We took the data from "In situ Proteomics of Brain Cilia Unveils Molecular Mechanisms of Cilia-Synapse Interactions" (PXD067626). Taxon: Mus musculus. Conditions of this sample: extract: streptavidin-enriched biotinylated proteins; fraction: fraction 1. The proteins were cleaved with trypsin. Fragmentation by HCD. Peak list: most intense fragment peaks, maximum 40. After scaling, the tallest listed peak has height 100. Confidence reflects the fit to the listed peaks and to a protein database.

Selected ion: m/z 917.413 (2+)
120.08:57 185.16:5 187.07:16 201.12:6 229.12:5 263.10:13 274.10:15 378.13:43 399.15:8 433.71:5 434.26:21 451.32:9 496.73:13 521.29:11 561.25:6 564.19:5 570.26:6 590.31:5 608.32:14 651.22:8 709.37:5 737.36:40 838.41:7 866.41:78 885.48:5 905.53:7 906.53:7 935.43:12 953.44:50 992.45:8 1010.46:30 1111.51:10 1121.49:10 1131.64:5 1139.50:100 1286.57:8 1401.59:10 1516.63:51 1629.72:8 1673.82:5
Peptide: [TMTpro]-ESSEESGEFDDLVS, 0.99
Molecular formula: C70[13C]7H117N15[15N]2O34; Monoisotopic mass: 1832.8124 Da; Matched intensity: 87%; Backbone bonds with an ion: 12 of 13; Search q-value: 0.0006; Protein match: Disheveled-associated activator of morphogenesis 1 (Daam1, Q8BPM0); Location: 1024-1037; Measured neutral mass: 1832.811 Da; Residues the ladder does not order: V13-S14
What each peak is:
m/z 120.08: imm(F)
m/z 187.07: internal GE
m/z 201.12: internal DL-CO
m/z 229.12: internal DL
m/z 263.10: internal FD
m/z 274.10: internal ESG
m/z 378.13: internal FDD
m/z 434.26: b1
m/z 521.29: b2
m/z 590.31: b3-H2O
m/z 608.32: b3
m/z 709.37: a4
m/z 737.36: b4
m/z 838.41: a5
m/z 866.41: b5
m/z 935.43: b6-H2O
m/z 953.44: b6
m/z 992.45: b7-H2O
m/z 1010.46: b7
m/z 1111.51: a8
m/z 1121.49: b8-H2O
m/z 1139.50: b8
m/z 1286.57: b9
m/z 1401.59: b10
m/z 1516.63: b11
m/z 1629.72: b12